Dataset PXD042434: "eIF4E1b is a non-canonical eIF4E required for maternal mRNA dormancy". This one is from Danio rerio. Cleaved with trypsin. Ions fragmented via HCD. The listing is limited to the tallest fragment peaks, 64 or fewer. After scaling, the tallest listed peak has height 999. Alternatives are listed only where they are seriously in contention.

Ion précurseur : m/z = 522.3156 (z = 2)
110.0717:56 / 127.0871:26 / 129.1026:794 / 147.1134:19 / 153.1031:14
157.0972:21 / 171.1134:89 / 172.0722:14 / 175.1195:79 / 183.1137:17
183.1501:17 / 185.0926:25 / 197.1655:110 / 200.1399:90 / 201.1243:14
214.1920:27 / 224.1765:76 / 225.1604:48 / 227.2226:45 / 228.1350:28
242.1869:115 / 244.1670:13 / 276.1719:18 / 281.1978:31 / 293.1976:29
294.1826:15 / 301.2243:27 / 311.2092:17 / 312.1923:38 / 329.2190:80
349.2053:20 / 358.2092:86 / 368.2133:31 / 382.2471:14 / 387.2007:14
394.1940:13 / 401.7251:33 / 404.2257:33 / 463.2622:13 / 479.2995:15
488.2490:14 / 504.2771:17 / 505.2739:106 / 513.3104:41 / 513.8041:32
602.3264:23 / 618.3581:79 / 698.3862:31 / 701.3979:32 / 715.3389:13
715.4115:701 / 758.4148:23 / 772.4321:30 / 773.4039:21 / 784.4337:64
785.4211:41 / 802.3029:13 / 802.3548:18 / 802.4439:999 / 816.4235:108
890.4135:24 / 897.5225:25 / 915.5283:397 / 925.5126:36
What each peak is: 802.4439 -> y7 | 715.4115 -> y6 | 915.5283 -> y8 | 242.1869 -> b2 | 505.2739 -> y4 | 358.2092 -> y6^2 | 329.2190 -> b3 | 175.1195 -> y1 | 618.3581 -> y5 | 224.1765 -> b2-18 | 784.4337 -> y7-18 | 225.1604 -> b2-17 | 513.3104 -> precursor-18^2 | 785.4211 -> y7-17 | 312.1923 -> b3-17 | 404.2257 -> y3 | 401.7251 -> y7^2 | 513.8041 -> precursor-17^2 | 698.3862 -> y6-17 | 214.1920 -> a2 | 301.2243 -> a3 | 185.0926 -> internal-SP | 897.5225 -> y8-18 | 157.0972 -> internal-SP-28 | 349.2053 -> y6-18^2 | 311.2092 -> b3-18 | 183.1137 -> internal-LS-18 | 201.1243 -> internal-LS | 488.2490 -> y4-17 | 387.2007 -> y3-17
Best match: KLSPLTTQR, probability 0.99
PTMs: none
Elemental formula: C45H82N14O14
Error: +3.0 ppm
Bonds covered: 7 of 8
Protein match: Si:dkey-87o1.2 (si:dkey-87o1.2, F8W378)
Position in protein: 88-96
Taxon: Danio rerio
Precursor neutral mass: 1042.617 Da
Residues the ladder does not order: T7-Q8